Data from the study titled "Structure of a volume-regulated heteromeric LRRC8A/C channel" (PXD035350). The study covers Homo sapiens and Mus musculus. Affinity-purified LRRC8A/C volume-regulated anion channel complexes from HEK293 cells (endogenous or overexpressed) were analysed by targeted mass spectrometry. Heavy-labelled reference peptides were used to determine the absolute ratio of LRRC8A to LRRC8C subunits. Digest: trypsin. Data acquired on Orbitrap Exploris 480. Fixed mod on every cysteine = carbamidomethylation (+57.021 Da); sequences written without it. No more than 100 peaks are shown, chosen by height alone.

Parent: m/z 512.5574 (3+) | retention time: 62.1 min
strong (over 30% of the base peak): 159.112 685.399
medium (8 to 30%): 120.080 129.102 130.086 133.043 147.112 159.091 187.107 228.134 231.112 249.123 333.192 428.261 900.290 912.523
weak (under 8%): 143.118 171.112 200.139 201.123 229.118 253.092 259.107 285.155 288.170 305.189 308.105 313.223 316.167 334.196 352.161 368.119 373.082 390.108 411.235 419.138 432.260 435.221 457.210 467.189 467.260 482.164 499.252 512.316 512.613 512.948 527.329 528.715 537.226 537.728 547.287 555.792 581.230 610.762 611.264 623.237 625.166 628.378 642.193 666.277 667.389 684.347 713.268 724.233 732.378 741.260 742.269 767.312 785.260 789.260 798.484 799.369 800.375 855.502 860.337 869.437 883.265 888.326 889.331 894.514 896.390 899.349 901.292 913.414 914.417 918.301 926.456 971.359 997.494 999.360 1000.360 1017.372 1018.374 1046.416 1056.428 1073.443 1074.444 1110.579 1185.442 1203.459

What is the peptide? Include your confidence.
SVEFCNDHDVWK (firm, 99%)

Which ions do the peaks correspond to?
mz,ion
147.112,y1
333.192,y2
432.260,y3
547.287,y4
684.347,y5
799.369,y6
913.414,y7
457.210,y7++
1073.443,y8
537.226,y8++
610.762,y9++
187.107,b2
129.102,y1-H2O
130.086,y1-NH3
316.167,y2-NH3
896.390,y7-NH3
1056.428,y8-NH3
528.715,y8-NH3++
666.277,y10-H2O++
971.359,b8-H2O
159.112,a2
201.123,VE-CO internal
229.118,VE internal
253.092,DH internal
308.105,FC internal
352.161,HDV internal
368.119,DHD internal
390.108,CND internal
467.189,DHDV internal
482.164,NDHD internal
120.080,immonium F
133.043,immonium C(cam)
159.091,immonium W
334.196,y2 M+1
537.728,y8++ M+1
611.264,y9++ M+1
800.375,y6 M+1
914.417,y7 M+1
1074.444,y8 M+1
Apparently also in the isolation window: VVEVLAGHGHLYSR, 3+, precursor 512.95. Ions: y6 732.378, y7 869.437, y8 926.456, y9 997.494, y10 1110.579